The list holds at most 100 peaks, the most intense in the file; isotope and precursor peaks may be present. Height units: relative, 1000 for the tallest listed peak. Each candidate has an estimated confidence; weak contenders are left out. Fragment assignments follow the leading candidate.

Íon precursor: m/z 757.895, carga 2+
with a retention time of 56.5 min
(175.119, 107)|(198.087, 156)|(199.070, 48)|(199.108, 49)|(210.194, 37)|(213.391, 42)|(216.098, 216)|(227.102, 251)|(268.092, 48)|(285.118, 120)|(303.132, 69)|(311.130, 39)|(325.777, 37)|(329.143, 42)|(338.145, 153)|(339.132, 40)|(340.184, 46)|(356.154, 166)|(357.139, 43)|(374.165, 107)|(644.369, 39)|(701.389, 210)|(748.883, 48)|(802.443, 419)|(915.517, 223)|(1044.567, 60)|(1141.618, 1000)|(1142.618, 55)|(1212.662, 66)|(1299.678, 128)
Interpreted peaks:
175.119	y1
198.087	b2-H2O
199.070	b2-NH3
199.108	internal PE-CO
216.098	b2
227.102	internal PE
285.118	b3-H2O
303.132	b3
329.143	internal GAEA
340.184	internal PEI
356.154	b4-H2O
357.139	b4-NH3
374.165	b4
644.369	y6
701.389	y7
748.883	prec-H2O++
802.443	y8
915.517	y9
1044.567	y10
1141.618	y11
1142.618	y11 13C
1212.662	y12
1299.678	y13
Possible peptides:
#1 QSSAPEITGAEAVVR 99%
Mods: none | Chemical formula: C63H107N19O24 | Theoretical neutral mass: 1513.7736 Da

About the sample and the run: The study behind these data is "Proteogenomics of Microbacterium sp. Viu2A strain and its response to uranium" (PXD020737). Origin (species): Microbacterium sp. Conditions of this sample: strain: Viu2A. Digestion enzyme: trypsin. The experiment used Q Exactive HF as its mass spectrometer.